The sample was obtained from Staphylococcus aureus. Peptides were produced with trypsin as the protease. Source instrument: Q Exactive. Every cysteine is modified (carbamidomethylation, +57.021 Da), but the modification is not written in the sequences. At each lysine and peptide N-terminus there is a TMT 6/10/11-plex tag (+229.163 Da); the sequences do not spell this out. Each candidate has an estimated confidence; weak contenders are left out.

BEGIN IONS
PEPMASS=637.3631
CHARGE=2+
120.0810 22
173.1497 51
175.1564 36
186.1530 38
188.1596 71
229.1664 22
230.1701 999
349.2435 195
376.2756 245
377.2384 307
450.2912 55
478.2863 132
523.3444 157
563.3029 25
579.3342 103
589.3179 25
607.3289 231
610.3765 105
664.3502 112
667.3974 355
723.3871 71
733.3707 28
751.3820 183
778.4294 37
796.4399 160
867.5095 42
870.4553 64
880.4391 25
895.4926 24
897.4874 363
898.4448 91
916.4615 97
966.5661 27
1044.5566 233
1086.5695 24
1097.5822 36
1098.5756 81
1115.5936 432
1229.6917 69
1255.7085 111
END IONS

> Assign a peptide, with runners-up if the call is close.
FTEGSFK
Confidence in the match: very high, 99%

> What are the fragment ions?
y(1) 376.2756 | y(2) 523.3444 | y(3) 610.3765 | y(4) 667.3974 | y(5) 796.4399 | y(6) 897.4874 | b(1) 377.2384 | b(2) 478.2863 | b(3) 607.3289 | b(4) 664.3502 | b(5) 751.3820 | b(6) 898.4448 | y(5)-H2O 778.4294 | b(3)-H2O 589.3179 | b(5)-H2O 733.3707 | b(6)-H2O 880.4391 | a(1) 349.2435 | a(2) 450.2912 | a(3) 579.3342 | a(5) 723.3871 | a(6) 870.4553 | imm(F) 120.0810 | intact tag 230.1701

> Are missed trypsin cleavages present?
No missed cleavages.

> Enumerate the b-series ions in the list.
b1, b2, b3, b4, b5 and b6.